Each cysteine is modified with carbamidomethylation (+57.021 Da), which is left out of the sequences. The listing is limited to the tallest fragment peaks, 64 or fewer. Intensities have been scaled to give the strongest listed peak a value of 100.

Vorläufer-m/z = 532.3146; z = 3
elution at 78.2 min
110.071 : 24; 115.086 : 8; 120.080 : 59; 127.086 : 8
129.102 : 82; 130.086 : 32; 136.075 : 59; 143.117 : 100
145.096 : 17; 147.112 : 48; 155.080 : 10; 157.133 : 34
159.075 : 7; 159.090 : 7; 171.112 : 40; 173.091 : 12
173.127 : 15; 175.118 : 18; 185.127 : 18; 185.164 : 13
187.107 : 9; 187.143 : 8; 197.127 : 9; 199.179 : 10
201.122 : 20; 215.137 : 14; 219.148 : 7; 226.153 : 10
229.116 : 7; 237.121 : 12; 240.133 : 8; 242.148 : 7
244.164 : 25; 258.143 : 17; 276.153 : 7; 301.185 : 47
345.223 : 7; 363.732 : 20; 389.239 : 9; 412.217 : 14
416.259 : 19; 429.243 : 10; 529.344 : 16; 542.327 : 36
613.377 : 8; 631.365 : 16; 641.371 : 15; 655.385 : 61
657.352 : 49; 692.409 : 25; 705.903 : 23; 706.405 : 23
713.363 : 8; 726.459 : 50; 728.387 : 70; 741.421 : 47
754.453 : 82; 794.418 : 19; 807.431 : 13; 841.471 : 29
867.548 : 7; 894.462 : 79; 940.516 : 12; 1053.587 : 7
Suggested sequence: IAGRTVGVLADLQGPK - 99%
Modified residues: none
Chemical formula: C70H123N21O21
Share of listed intensity explained: 55%
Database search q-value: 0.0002
Measured neutral mass: 1593.922 Da
Residues whose order the peaks leave open: R4-G7
Ion assignments: y1 +K at 147.112, y2 +P at 244.164, y3 +G at 301.185, y4 +Q at 429.243, y5 +L at 542.327, y6 +D at 657.352, y7 +A at 728.387, y8 +L at 841.471, y14²⁺ at 705.903, y15²⁺ +A at 741.421, b2 +IA at 185.127, b3 +G at 242.148, b7 at 655.385, b8 +V at 754.453, y1-H2O at 129.102, y1-NH3 at 130.086, y2-H2O at 226.153, y4-NH3 at 412.217, a2 at 157.133, a8 at 726.459, GP-CO internal at 127.086, GP internal at 155.080, TV-CO internal at 173.127, TV internal at 201.122, DL internal at 229.116, TVG-H2O internal at 240.133, TVG internal at 258.143, y14²⁺ iso1 at 706.405

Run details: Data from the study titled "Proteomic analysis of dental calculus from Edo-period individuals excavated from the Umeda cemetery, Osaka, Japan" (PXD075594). Calculus (<10 mg) decalcified with EDTA (Tryps-IN protocol); EDTA supernatant and washed pellet fractions digested with trypsin and Lys-C, C18 StageTip cleanup; LC-MS/MS on Orbitrap Q Exactive Plus. Conditions of this sample: organism: Homo sapiens; material: dental calculus (archaeological). The digest was prepared with trypsin. MS2 spectra: HCD, acquired on Q Exactive Plus.